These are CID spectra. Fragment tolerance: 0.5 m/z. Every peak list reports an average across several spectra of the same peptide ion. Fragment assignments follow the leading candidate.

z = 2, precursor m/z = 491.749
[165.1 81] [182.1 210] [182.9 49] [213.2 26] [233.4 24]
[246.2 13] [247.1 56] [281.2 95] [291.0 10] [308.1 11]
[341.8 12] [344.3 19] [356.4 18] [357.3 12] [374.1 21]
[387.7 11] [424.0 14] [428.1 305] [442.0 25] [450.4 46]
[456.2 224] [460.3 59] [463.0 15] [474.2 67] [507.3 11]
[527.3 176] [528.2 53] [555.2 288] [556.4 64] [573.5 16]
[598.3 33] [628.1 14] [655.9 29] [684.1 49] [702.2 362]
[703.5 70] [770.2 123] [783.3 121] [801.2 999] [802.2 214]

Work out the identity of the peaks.
182.1: y1
281.2: y2
428.1: y3
527.3: y4
598.3: y5
770.2: y7
213.2: b2
456.2: b5
555.2: b6
702.2: b7
801.2: b8
165.1: y1-NH3
684.1: b7-H2O
783.3: b8-H2O
528.2: y4 iso1
802.2: b8 iso1

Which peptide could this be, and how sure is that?
VLDGAVM[+15.9949]VY
Confidence: 99%
Not ruled out: none close